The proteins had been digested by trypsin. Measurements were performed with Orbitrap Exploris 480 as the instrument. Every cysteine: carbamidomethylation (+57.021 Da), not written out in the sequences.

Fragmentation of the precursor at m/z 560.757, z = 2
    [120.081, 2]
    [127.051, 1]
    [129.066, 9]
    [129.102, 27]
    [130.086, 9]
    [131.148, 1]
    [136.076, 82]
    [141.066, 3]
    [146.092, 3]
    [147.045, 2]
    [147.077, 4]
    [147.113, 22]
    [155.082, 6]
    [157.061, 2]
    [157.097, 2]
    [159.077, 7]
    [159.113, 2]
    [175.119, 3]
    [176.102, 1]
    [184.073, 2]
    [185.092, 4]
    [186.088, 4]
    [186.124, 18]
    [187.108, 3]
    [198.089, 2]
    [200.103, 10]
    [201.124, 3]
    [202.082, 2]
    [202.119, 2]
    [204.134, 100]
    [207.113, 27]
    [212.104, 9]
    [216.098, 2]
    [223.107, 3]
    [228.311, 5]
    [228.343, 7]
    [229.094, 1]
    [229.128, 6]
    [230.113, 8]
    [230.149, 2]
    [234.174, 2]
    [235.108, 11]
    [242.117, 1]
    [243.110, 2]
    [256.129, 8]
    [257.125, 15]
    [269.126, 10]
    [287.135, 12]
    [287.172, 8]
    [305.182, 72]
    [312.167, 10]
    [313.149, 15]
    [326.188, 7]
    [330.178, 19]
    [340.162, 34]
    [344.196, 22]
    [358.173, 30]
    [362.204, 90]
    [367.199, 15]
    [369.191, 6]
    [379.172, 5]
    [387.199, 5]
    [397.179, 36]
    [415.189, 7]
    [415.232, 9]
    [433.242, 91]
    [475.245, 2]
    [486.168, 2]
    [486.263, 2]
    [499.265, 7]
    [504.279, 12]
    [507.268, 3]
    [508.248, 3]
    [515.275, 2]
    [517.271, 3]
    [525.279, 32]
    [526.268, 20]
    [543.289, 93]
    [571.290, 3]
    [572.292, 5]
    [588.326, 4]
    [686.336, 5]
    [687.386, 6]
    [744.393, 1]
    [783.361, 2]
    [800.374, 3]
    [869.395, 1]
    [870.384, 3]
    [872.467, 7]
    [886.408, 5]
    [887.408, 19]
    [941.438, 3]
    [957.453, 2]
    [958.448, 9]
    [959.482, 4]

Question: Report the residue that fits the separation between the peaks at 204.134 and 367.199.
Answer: The separation is 163.065, consistent with tyrosine (Y) at residue mass 163.063.

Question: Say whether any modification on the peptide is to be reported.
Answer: No, there is none to report.

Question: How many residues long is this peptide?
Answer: 10 residues in total.

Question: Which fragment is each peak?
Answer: 120.081: immonium F | 129.102: y1-H2O+ | 130.086: y1-NH3+ | 136.076: immonium Y | 147.113: y1+ | 186.124: y2-H2O+ | 187.108: y2-NH3+ | 204.134: y2+ | 207.113: a2+ | 235.108: b2+ | 367.199: y3+ | 571.290: y5+ | 886.408: y8+ | 957.453: y9+

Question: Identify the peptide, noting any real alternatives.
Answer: YASNNGFYGK - 0.99

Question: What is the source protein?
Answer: Membrane-bound lysozyme-inhibitor of c-type lysozyme (NCTC10529_00457, A0AAX2J3X1), residues 96 to 105.